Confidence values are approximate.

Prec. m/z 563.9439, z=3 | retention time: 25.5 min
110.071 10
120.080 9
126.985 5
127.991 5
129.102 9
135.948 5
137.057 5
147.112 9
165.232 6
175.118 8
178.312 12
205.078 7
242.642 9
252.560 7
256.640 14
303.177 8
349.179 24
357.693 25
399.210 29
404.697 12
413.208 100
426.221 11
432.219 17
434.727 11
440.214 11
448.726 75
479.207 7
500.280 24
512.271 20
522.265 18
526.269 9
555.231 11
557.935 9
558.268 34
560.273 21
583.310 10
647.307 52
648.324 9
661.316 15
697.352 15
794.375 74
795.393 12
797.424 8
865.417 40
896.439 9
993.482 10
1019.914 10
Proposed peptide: ARFHANQAFSQEAGR
Confidence in the match: firm
Lower-ranked matches: none
Monoisotopic mass: 1688.8131 Da
Matched intensity: 70%
Cleavages seen: 10 of 14
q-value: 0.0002
Neutral mass: 1688.810 Da
Residues the ladder does not order: A1-H4, A13-G14
Labelled peaks: 110.071 (Imm-H) | 120.080 (Imm-F) | 175.118 (y1) | 256.640 (b4^2) | 303.177 (y3) | 349.179 (b6^2) | 404.697 (b7-NH3^2) | 413.208 (b7^2) | 432.219 (y4) | 440.214 (b8-NH3^2) | 448.726 (b8^2) | 512.271 (b4) | 522.265 (b9^2) | 557.935 (parent-H2O^3) | 558.268 (parent-NH3^3) | 560.273 (y5) | 583.310 (b5) | 647.307 (y6) | 697.352 (b6) | 794.375 (y7) | 865.417 (y8) | 896.439 (b8) | 993.482 (y9)

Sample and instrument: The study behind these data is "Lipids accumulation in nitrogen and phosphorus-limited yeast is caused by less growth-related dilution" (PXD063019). Species listed for the study: Yarrowia lipolytica and Rhodotorula toruloides. Conditions of this sample: strain: IFO0880; material: cells; method: label-free data-dependent acquisition, Orbitrap Fusion Lumos. The proteins underwent trypsin digestion. The fragments were produced by HCD.